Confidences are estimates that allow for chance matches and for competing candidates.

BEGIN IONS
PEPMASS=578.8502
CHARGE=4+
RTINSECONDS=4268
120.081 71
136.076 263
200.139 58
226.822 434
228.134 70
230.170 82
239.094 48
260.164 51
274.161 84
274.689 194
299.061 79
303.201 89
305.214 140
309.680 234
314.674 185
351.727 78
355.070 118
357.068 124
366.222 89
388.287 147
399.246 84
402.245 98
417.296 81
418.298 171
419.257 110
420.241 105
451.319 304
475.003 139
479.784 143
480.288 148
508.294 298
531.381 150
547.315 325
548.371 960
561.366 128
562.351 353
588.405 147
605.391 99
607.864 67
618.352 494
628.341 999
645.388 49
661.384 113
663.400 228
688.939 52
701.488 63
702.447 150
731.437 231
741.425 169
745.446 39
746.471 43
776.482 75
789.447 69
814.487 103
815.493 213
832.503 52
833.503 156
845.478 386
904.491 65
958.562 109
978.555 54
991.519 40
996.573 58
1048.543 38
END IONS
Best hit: [TMTpro]-DIQQFIEK[TMTpro]PPGK[TMTpro] - high, 85%; or [TMTpro]-DIQQFIEK[TMTpro]PGPK[TMTpro] - very low, 5%
Molecular formula: C88[13C]21H177N19[15N]6O28 | Bonds covered: 7 of 11 | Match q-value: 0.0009 | Measured neutral mass: 2311.372 Da
Fragment annotation under the best match: 451.319 y_1; 605.391 y_3; 303.201 y_3²⁺; 702.447 y_4; 351.727 y_4²⁺; 688.939 y_7²⁺; 420.241 b_1; 661.384 b_3; 789.447 b_4; 120.081 immonium F; 305.214 tag ion
Probably mixed in: [TMTpro]-IIGTGSYLPEQVR (3+, m/z 579.67): 402.245 y_3; 531.381 b_2; 588.405 b_3; 628.341 y_5; 741.425 y_6; 746.471 b_5; 833.503 b_6; 904.491 y_7; 991.519 y_8; 996.573 b_7; 1048.543 y_9

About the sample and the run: The proteins underwent trypsin digestion. Data were collected on Orbitrap Fusion Lumos.